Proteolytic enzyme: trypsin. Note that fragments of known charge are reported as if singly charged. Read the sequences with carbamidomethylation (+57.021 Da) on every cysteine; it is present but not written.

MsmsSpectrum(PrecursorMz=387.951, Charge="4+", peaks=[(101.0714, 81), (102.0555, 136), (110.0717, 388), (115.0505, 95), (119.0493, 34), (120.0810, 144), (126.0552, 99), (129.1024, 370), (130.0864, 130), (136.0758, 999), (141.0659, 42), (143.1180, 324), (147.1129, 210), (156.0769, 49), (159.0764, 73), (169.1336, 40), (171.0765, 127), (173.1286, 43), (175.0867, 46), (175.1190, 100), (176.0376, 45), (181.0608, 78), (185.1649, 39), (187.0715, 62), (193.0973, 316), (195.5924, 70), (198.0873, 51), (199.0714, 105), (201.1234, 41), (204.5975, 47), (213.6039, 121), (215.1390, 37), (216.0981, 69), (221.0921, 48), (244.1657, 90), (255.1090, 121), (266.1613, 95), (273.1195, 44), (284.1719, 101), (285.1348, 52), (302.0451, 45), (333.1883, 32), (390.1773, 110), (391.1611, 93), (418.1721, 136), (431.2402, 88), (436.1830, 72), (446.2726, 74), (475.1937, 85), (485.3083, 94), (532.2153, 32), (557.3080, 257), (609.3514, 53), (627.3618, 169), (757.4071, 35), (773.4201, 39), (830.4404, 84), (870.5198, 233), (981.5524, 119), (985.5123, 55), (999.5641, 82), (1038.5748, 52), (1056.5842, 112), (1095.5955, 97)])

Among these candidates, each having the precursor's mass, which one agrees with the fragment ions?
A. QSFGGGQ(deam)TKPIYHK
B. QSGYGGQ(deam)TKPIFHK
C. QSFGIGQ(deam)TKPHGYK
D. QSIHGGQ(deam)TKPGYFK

Answer: B, QSGYGGQ(deam)TKPIFHK. The b and y ions that match come to 3 for A, 10 for B, 3 for C and 2 for D.

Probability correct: 98%
Peak labels: 136.0758 immonium Y, 110.0717 immonium H, 129.1024 y1-H2O+, 193.0973 internal GY-CO, 557.3080 y10++, 870.5198 y7+, 147.1129 y1+, 120.0810 immonium F, 418.1721 b4-H2O+, 130.0864 y1-NH3+, 255.1090 b3-H2O+, 981.5524 y8-H2O+, 1056.5842 y9+, 199.0714 b2-NH3+, 284.1719 y2+, 1095.5955 y10-H2O+, 266.1613 y2-H2O+, 115.0505 internal GG, 431.2402 y3+, 475.1937 b5-H2O+, 999.5641 y8+, 101.0714 a1+, 159.0764 internal GQ(deam)-CO, 436.1830 b4+, 216.0981 b2+, 187.0715 internal GQ(deam), 285.1348 internal FH, 1038.5748 y9-H2O+, 198.0873 b2-H2O+, 221.0921 internal GY, 273.1195 b3+, 532.2153 b6-H2O+